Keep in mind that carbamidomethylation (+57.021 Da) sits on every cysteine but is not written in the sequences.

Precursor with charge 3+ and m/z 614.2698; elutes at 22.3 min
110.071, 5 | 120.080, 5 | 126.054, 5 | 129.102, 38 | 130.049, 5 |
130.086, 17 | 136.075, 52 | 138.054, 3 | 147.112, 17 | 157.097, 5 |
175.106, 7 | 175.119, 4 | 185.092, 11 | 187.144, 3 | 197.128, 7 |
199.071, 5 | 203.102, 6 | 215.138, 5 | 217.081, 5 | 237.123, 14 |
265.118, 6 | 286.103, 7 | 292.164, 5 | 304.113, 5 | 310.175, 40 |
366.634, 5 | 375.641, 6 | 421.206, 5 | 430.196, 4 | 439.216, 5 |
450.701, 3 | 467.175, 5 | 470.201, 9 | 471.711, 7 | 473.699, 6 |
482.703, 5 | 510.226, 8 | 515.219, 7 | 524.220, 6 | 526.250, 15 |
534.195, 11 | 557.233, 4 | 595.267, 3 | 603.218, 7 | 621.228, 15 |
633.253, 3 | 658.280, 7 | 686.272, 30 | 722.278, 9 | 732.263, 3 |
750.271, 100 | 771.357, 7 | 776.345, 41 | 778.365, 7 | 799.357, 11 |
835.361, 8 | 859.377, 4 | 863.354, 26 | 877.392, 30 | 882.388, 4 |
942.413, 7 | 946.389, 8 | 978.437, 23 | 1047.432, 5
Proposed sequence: M(+15.99)RDDSELTTYSSEYK
Reliability: 99%
Mods: oxidation on M1; Chemical formula: C76H117N19O32S; Calculated monoisotopic mass: 1839.7833 Da; Precursor mass error: +2.3 ppm; Matched intensity: 89%; From protein: Protein sidekick-1 (SDK1, Q7Z5N4); Protein positions: 139-153; Protein's organism: Homo sapiens; Precursor neutral mass: 1839.788 Da
Annotated peaks:
- 147.112: y1+
- 310.175: y2+
- 439.216: y3+
- 526.250: y4+
- 776.345: y6+
- 877.392: y7+
- 978.437: y8+
- 534.195: b4+
- 621.228: b5+
- 750.271: b6+
- 375.641: b6++
- 863.354: b7+
- 482.703: b8++
- 658.280: b11++
- 129.102: y1-H2O+
- 130.086: y1-NH3+
- 292.164: y2-H2O+
- 421.206: y3-H2O+
- 595.267: y5-H2O+
- 859.377: y7-H2O+
- 430.196: y7-H2O++
- 470.201: b4-CH4SO+
- 557.233: b5-CH4SO+
- 603.218: b5-H2O+
- 686.272: b6-CH4SO+
- 732.263: b6-H2O+
- 366.634: b6-H2O++
- 799.357: b7-CH4SO+
- 946.389: b8-H2O+
- 473.699: b8-H2O++
- 1047.432: b9-H2O+
- 524.220: b9-H2O++
- 722.278: a6+
- 835.361: a7+
- 175.106: int TT-CO
- 185.092: int TT-H2O
- 187.144: int LT-CO
- 197.128: int LT-H2O
- 199.071: int SE-H2O
- 203.102: int TT
- 215.138: int LT
- 217.081: int SE
- 237.123: int TY-CO
- 265.118: int TY
- 286.103: int SSE-H2O
- 304.113: int SSE
- 467.175: int YSSE
- 136.075: imm. Y

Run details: Sample organism: Homo sapiens. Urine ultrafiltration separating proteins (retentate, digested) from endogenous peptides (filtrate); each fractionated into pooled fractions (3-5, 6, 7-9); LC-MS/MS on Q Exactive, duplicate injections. Sample details: material: urine; clinical group: healthy; extract: protein fraction (ultrafiltration retentate, digested); fraction: fraction 6; method: LC-MS/MS, Q Exactive. Fragmentation by HCD.